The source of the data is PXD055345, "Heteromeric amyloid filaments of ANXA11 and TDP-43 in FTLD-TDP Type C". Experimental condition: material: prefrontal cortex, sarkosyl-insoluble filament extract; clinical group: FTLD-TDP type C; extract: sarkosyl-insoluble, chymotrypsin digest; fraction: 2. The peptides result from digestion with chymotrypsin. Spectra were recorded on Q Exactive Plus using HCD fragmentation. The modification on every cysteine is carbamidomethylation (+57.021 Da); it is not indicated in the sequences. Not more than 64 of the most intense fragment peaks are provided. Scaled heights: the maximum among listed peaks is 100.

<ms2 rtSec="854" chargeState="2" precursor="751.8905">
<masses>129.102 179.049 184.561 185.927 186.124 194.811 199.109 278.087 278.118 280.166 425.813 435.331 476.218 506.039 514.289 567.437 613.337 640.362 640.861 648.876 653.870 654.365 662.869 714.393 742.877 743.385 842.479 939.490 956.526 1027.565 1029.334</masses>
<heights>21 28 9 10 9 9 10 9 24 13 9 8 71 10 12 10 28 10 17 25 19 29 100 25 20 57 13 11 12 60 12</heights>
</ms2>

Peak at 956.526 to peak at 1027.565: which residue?
Between the peaks lies a gap of 71.039, matching alanine (A), for which the residue mass is 71.037.

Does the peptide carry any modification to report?
No, there is none to report.

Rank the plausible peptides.
GKTGRVDKNAPTVC - confident, 99%

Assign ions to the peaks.
662.869: b13++; 476.218: y4+; 1027.565: b10+; 743.385: p-NH3++; 179.049: y1+; 613.337: b12++; 714.393: b7+; 278.118: y2+; 653.870: b13-H2O++; 842.479: b8+; 514.289: b10++; 956.526: b9+; 199.109: int. PT; 186.124: b2+

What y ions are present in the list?
y1, y2 and y4.

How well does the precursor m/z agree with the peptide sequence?
-0.4 ppm, based on a calculated m/z of 751.8908.